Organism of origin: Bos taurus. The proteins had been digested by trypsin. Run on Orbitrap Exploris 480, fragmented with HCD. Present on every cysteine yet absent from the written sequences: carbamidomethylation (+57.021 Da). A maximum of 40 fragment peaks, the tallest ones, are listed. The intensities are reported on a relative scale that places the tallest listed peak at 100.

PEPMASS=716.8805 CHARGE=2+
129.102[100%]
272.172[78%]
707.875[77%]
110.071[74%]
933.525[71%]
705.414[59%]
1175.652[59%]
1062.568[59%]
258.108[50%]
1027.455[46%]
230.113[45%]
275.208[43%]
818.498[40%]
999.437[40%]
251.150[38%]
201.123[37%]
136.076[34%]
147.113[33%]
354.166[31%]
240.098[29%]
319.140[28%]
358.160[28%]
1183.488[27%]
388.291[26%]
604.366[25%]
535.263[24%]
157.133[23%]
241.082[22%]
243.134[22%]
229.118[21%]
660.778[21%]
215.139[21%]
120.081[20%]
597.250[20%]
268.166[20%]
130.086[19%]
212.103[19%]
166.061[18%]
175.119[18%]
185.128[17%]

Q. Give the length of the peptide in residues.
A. The peptide is 12 residues long.

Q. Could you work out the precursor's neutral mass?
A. With 1.00728 as the proton mass, (m/z − 1.00728) × 2 = 1431.746 Da.

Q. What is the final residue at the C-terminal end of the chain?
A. K = lysine.

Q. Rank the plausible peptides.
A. QELEDLTTDIKK
Certainty: firm

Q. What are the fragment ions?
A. y(1)-H2O 129.102 | y(1)-NH3 130.086 | y(1) 147.113 | internal-DL-CO 201.123 | internal-LT 215.139 | internal-DL 229.118 | a(2) 230.113 | b(2)-H2O 240.098 | b(2)-NH3 241.082 | internal-EL 243.134 | b(2) 258.108 | y(2) 275.208 | b(3)-NH3 354.166 | internal-LED 358.160 | y(3) 388.291 | b(5)-H2O 597.250 | y(5) 604.366 | y(6) 705.414 | precursor-H2O^2 707.875 | y(7) 818.498 | y(8) 933.525 | b(9)-H2O 1027.455 | y(9) 1062.568 | y(10) 1175.652

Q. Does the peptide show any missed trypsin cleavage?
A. 1; cleavage was missed after K11.

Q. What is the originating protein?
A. Syntaxin-1B (STX1B, P61267), residues 72 to 83.

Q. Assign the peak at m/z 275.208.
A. For m/z 275.208, the assignment is y(2): the last 2 residues (KK), charge 1+.